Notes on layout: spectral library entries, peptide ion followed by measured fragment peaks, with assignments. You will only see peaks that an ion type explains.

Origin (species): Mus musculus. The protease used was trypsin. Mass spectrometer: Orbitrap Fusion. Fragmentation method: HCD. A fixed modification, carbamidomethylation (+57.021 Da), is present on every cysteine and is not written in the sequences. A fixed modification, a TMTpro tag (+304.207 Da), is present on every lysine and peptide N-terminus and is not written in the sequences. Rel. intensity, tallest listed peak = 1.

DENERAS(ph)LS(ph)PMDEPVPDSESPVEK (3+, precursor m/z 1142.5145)
420.241 | 0.22 (b1)
451.319 | 0.54 (y1)
516.192 | 0.12 (internal PDSES)
544.768 | 0.51 (b7-H3PO4²⁺)
580.365 | 0.44 (y2)
601.312 | 0.33 (b8-H3PO4²⁺)
646.343 | 0.31 (y9²⁺)
684.811 | 0.34 (b9-H3PO4²⁺)
776.484 | 1.00 (y4)
856.375 | 0.37 (b12-H3PO4²⁺)
856.872 | 0.47 (b12-H3PO4²⁺ isotope)
863.517 | 0.39 (y5)
992.562 | 0.16 (y6)
1018.956 | 0.33 (b15-H3PO4²⁺)
1079.590 | 0.45 (y7)
1088.538 | 0.17 (b7-H3PO4)
1109.860 | 0.26 (precursor-H3PO4³⁺)
1124.991 | 0.15 (b17-H3PO4²⁺)
1291.667 | 0.89 (y9)
1325.525 | 0.13 (b20²⁺)
1368.615 | 0.15 (b9-H3PO4)
1487.783 | 0.12 (y11)
Probability: 0.99

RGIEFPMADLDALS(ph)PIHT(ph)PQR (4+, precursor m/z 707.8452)
110.072 | 0.23 (imm(H))
175.119 | 0.20 (y1)
310.667 | 0.19 (y5-H3PO4²⁺)
359.654 | 0.25 (y5²⁺)
380.736 | 0.26 (b4²⁺)
400.230 | 0.62 (y3)
415.735 | 0.15 (y7-H3PO4²⁺)
483.269 | 0.16 (y4-H3PO4)
499.238 | 0.14 (y8-H3PO4²⁺)
568.319 | 0.31 (b7²⁺)
620.327 | 0.36 (y5-H3PO4)
661.348 | 0.75 (b9²⁺)
717.891 | 0.21 (b10²⁺)
775.405 | 1.00 (b11²⁺)
810.923 | 0.15 (b12²⁺)
811.428 | 0.17 (b12²⁺ isotope)
901.981 | 0.22 (b14-H3PO4²⁺)
1007.037 | 0.14 (b16-H3PO4²⁺)
Probability: 0.99